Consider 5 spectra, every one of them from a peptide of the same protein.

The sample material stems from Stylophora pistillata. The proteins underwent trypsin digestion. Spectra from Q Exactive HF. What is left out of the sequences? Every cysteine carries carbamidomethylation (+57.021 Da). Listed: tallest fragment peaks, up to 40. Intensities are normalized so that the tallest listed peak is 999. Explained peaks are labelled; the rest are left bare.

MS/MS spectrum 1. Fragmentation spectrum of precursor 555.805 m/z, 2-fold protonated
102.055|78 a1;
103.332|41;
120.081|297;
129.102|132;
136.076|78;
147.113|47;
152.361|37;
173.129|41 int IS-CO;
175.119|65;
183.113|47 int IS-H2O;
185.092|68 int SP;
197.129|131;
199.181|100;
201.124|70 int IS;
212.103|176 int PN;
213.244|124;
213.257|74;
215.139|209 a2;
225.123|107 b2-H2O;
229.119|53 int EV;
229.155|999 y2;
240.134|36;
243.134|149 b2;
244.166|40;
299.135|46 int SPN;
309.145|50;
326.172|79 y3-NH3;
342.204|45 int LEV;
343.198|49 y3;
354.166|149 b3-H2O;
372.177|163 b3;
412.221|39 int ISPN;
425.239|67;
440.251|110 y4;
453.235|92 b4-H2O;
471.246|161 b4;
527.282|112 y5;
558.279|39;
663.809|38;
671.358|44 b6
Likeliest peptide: ELEVISPNPL
Confidence: 0.99

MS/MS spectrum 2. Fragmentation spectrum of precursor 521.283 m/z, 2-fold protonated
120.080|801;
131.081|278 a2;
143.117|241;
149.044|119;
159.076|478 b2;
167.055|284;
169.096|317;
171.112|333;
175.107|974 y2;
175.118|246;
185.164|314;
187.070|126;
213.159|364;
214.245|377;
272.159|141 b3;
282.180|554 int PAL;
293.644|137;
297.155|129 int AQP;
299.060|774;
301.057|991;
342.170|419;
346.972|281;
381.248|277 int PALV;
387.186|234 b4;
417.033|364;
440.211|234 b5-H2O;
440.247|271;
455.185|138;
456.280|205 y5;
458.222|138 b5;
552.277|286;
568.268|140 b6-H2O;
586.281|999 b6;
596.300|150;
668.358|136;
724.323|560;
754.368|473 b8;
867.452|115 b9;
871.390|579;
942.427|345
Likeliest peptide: SAIDAQPALVG
Confidence: 0.99

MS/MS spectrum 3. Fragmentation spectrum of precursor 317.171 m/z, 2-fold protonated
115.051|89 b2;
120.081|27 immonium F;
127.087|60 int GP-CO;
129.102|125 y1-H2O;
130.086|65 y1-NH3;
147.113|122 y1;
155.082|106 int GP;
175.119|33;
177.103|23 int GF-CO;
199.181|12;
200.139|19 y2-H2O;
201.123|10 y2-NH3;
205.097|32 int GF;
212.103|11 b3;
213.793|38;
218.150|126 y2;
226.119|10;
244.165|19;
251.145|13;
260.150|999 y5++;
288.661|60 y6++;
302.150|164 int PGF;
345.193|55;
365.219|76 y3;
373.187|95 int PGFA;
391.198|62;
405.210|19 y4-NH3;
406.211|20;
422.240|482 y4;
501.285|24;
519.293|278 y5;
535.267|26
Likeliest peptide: GGPGFAK
Confidence: 0.99

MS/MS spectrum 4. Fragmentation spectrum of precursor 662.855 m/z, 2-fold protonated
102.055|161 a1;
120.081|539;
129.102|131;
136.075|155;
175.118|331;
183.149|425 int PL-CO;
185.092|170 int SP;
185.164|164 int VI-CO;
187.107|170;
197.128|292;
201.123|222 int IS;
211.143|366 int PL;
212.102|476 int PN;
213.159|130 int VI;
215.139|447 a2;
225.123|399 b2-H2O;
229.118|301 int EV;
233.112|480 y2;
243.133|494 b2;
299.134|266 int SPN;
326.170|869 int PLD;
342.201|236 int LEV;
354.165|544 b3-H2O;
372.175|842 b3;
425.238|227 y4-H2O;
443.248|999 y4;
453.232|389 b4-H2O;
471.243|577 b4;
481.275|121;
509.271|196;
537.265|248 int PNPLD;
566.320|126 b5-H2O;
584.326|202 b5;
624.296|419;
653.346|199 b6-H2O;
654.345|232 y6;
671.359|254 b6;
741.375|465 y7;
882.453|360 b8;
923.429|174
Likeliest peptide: ELEVISPNPLDV
Confidence: 0.99

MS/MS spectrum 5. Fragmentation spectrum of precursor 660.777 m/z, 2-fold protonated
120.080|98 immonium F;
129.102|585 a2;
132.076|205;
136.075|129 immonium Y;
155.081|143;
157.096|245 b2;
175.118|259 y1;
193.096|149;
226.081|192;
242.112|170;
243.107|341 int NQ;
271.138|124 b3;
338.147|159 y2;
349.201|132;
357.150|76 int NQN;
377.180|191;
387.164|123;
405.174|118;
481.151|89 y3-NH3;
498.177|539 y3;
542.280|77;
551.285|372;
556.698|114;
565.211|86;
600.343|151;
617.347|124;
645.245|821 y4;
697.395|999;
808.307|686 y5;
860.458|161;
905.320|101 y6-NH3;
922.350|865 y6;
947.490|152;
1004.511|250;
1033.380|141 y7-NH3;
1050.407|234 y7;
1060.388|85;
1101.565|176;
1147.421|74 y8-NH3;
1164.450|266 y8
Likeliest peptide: GVNQNYFCM(diox)R
Confidence: 0.90

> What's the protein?
Hemicentin-1 (HMCN1, A0A2B4SKM3).